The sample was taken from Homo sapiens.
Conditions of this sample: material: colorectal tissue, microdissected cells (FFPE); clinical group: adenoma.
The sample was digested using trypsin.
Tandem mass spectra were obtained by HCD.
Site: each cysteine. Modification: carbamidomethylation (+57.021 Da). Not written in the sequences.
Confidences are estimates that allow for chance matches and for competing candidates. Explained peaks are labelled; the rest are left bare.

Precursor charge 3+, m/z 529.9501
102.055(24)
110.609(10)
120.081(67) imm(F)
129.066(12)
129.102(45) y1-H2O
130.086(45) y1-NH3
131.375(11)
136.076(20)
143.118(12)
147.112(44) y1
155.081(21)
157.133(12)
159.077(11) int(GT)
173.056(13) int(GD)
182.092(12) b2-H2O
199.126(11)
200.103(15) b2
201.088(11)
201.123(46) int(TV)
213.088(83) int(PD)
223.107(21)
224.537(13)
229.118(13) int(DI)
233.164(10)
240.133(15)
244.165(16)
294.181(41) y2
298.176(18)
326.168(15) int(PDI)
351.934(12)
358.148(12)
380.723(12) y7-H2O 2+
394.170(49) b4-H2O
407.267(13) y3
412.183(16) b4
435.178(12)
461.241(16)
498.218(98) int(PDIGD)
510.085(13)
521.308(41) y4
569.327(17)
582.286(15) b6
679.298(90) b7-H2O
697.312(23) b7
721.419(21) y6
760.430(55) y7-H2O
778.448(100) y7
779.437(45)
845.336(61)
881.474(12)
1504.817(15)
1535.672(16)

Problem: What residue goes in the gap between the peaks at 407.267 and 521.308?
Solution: The separation is 114.041, consistent with asparagine (N) at residue mass 114.043.

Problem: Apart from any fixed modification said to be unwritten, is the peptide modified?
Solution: None to report.

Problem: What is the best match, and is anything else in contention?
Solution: QAPDIGDLGTVNLFK
Assignment confidence: secure

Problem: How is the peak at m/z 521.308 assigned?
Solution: Peak m/z 521.308 -> y4: the last 4 residues (NLFK), charge 1+.

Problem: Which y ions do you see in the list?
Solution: y1, y2, y3, y4, y6 and y7.